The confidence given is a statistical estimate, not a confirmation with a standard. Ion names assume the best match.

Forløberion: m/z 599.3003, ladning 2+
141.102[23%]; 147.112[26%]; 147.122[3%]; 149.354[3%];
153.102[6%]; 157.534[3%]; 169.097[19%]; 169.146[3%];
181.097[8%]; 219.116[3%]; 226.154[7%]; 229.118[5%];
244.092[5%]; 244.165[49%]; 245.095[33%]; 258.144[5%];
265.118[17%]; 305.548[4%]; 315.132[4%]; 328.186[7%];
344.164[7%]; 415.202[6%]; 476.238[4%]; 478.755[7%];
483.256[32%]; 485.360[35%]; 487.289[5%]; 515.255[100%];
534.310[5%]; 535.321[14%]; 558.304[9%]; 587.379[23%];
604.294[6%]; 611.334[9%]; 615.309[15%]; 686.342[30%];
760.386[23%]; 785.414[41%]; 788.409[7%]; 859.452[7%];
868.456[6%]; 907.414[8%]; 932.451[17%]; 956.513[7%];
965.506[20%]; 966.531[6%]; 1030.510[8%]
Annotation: 147.11 -> y(1); 244.17 -> y(2); 615.31 -> y(5); 686.34 -> y(6); 785.41 -> y(7); 932.45 -> y(8); 515.26 -> y(9)²⁺; 169.10 -> b(2); 226.15 -> y(2)-H2O; 483.26 -> y(4)-H2O; 868.46 -> y(8)-CH4SO; 965.51 -> y(9)-CH4SO; 141.10 -> a(2); 244.09 -> int(NE); 245.10 -> int(PM(ox)); 315.13 -> int(ANE); 344.16 -> int(PM(ox)V); 415.20 -> int(APM(ox)V)
Proposed sequence: PAPM(ox)VANEQPK
Assignment confidence: very strong
PTMs: oxidation on M4
Chemical formula: C51H84N14O17S
Precursor mass error: +0.1 ppm
Bonds covered: 7 of 10
Protein: Photosynthetic protein synthase I (B9G79_16895, A0A1Z3NCH1)
Location: 36-46
Species: Bdellovibrio bacteriovorus
Observed mass: 1196.586 Da
Stretches of unproven order: P1-A2, N7-Q9

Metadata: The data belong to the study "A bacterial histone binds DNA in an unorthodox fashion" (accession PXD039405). Conditions of this sample: organism: Bdellovibrio bacteriovorus; material: cells; extract: whole cell extract; method: Q Exactive, HCD, 120 min gradient. The proteins were cleaved with trypsin. Fragmented by HCD.